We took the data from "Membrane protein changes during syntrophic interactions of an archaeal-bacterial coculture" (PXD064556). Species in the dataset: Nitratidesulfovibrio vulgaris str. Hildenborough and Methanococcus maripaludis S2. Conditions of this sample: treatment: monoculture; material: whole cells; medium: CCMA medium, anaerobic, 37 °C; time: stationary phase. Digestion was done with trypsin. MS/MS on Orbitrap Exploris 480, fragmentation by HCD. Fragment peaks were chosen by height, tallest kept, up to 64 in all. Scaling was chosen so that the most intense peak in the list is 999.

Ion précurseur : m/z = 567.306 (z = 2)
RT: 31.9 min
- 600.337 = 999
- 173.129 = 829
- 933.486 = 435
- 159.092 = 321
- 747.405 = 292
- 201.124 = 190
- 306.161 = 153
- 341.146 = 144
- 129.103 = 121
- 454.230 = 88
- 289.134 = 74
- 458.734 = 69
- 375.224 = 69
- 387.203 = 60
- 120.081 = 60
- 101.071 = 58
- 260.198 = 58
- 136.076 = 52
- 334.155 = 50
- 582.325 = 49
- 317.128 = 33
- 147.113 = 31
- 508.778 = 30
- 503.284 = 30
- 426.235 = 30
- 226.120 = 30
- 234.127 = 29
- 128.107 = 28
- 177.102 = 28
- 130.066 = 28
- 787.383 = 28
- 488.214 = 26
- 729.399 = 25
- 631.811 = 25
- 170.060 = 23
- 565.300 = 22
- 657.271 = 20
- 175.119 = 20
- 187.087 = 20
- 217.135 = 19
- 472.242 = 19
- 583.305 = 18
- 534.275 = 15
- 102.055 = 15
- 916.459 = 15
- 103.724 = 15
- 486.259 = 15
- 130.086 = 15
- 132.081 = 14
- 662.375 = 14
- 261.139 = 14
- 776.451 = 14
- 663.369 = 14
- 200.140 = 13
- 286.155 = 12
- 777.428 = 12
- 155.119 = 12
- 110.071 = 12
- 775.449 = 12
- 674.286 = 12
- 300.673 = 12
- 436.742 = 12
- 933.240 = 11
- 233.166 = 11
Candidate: TVWFPQDLK, secure
PTMs: none; Chemical formula: C55H80N12O14; Theoretical neutral mass: 1132.5917 Da; Share of listed intensity explained: 85%; Cleavages seen: 7 of 8; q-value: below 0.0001; From protein: Small-conductance mechanosensitive channel (MMP0534, Q6LZT9); Protein positions: 340-348; Protein's organism: Methanococcus maripaludis; Residues whose order the peaks leave open: T1-V2
Interpreted peaks:
m/z 101.071: imm Q
m/z 120.081: imm F
m/z 129.103: y1-18
m/z 130.086: y1-17
m/z 147.113: y1
m/z 159.092: imm W
m/z 173.129: a2
m/z 201.124: b2
m/z 226.120: internal-PQ
m/z 260.198: y2
m/z 286.155: internal-VW
m/z 300.673: y5^2+
m/z 306.161: internal-WF-28
m/z 334.155: internal-WF
m/z 341.146: internal-PQD
m/z 375.224: y3
m/z 387.203: b3
m/z 454.230: internal-PQDL
m/z 458.734: y7-17^2+
m/z 486.259: y4-17
m/z 488.214: internal-FPQD
m/z 503.284: y4
m/z 534.275: b4
m/z 582.325: y5-18
m/z 583.305: y5-17
m/z 600.337: y5
m/z 729.399: y6-18
m/z 747.405: y6
m/z 916.459: y7-17
m/z 933.486: y7